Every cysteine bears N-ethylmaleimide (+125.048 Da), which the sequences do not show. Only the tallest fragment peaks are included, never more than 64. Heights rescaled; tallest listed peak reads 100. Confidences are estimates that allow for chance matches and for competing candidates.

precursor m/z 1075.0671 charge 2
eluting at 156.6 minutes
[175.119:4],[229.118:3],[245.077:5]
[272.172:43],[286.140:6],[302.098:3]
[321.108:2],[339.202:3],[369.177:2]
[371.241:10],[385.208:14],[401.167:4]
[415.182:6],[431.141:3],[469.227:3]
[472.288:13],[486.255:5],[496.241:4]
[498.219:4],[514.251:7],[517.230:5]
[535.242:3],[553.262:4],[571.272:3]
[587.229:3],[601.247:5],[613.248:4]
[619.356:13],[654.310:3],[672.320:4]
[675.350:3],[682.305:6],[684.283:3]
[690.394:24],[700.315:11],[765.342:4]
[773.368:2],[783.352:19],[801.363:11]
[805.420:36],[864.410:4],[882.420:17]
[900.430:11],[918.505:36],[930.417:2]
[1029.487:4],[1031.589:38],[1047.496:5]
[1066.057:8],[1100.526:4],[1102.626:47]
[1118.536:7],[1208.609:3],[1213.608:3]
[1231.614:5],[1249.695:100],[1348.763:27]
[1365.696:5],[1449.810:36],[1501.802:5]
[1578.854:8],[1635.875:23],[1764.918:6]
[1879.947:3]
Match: VGLDEGETVFALIDAFTVPR (99%)
Calculated monoisotopic mass: 2148.1103 Da
Explained intensity: 90%
Bond coverage: 17 of 19
Organism: Drosophila melanogaster
Precursor neutral mass: 2148.120 Da
Order not shown by the fragments: V1-L3
Annotation:
y1 175.119
internal-LD 229.118
internal-DE 245.077
y2 272.172
internal-GLD 286.140
internal-DEG 302.098
y3 371.241
b4 385.208
internal-GLDE 415.182
internal-DEGE 431.141
y4 472.288
a5 486.255
b5-H2O 496.241
b5 514.251
b6-H2O 553.262
b6 571.272
y5 619.356
a7 672.320
b7-H2O 682.305
y6 690.394
b7 700.315
a8 773.368
b8-H2O 783.352
b8 801.363
y7 805.420
b9-H2O 882.420
b9 900.430
y8 918.505
b10-H2O 1029.487
y9 1031.589
b10 1047.496
precursor-H2O^2 1066.057
b11-H2O 1100.526
y10 1102.626
b11 1118.536
b12-H2O 1213.608
b12 1231.614
y11 1249.695
y12 1348.763
y13 1449.810
y14 1578.854
y15 1635.875
y16 1764.918
y17 1879.947

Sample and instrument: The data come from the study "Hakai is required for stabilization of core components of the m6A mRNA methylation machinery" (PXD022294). The sample was taken from Drosophila melanogaster. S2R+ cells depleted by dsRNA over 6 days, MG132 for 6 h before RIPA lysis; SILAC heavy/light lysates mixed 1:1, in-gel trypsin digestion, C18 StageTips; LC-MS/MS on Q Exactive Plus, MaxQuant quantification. Recorded for this sample: strain: S2R+; material: cells; silac mix: Hakai knockdown (heavy) vs lacZ control knockdown (light), forward. Digestion was done with trypsin. Peptides were fragmented with HCD and the spectra were recorded on Q Exactive Plus.